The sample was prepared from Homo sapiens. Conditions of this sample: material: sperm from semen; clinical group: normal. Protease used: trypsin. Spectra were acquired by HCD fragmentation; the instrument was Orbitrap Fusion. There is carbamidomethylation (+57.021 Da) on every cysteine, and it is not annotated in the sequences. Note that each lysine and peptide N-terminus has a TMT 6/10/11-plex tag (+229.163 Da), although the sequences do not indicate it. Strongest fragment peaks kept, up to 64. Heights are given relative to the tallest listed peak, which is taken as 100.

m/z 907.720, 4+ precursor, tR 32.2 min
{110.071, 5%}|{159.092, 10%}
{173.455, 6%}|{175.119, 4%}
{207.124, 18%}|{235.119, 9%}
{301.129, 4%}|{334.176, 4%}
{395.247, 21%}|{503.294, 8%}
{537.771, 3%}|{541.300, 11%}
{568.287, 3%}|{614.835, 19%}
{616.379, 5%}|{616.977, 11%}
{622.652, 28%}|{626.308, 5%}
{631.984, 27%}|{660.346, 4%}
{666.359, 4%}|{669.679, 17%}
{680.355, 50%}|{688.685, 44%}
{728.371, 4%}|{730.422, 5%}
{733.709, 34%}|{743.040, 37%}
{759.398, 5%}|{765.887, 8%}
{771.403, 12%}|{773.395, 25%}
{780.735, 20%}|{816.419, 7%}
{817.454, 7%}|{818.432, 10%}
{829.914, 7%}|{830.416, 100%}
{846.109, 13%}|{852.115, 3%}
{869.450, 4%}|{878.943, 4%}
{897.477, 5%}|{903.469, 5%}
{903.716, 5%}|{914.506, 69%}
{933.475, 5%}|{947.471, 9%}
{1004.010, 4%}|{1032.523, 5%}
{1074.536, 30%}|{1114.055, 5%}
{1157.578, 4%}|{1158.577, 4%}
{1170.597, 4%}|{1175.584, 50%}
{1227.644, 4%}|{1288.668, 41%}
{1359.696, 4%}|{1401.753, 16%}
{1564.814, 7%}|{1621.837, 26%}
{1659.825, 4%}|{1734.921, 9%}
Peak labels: y1 +R = 175.119; y5 = 503.294; y6 +L = 616.379; y7 +N = 730.422; y8 +S = 817.454; y9 +P = 914.506; y10 +C = 1074.536; y10 2+ = 537.771; y11 +T = 1175.584; y12 +L = 1288.668; y13 +I = 1401.753; y14 +Y = 1564.814; y15 +G = 1621.837; y16 +L = 1734.921; b3 2+ +SKD = 395.247; b5 2+ +YE = 541.300; b6 2+ +F = 614.835; b7 +M = 1359.696; b7 2+ = 680.355; b8 2+ +W = 773.395; b9 +N = 1659.825; b9 2+ = 830.416; b10 2+ +P = 878.943; b11 2+ +H = 947.471; b11 3+ = 631.984; b12 2+ +L = 1004.010; b12 3+ = 669.679; b13 2+ +G = 1032.523; b13 3+ = 688.685; b14 2+ +Y = 1114.055; b14 3+ = 743.040; b15 2+ +I = 1170.597; b15 3+ = 780.735; b16 3+ +L = 818.432; b17 3+ +T = 852.115; y9-NH3 = 897.477; y11-H2O = 1157.578; parent-NH3 4+ = 903.469; PH-CO internal = 207.124; PH internal = 235.119; WN internal = 301.129; LGY internal = 334.176; PHLGY internal = 568.287; Imm-H = 110.071; Imm-W = 159.092; parent-NH3 4+ isotope = 903.716; y11-H2O isotope = 1158.577
Candidates, best first:
  SKDYEFMWNPHLGYILTCPSNLGTGLR - 98%
PTMs: only the fixed ones | Molecular formula: C159[13C]8H253N39[15N]2O45S2 | Calculated mass: 3626.8420 Da | Share of listed intensity explained: 83% | Cleavages seen: 20 of 26 | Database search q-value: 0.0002 | From protein: Creatine kinase B-type (CKB, P12277) | Position in protein: 266-292 | Organism: Homo sapiens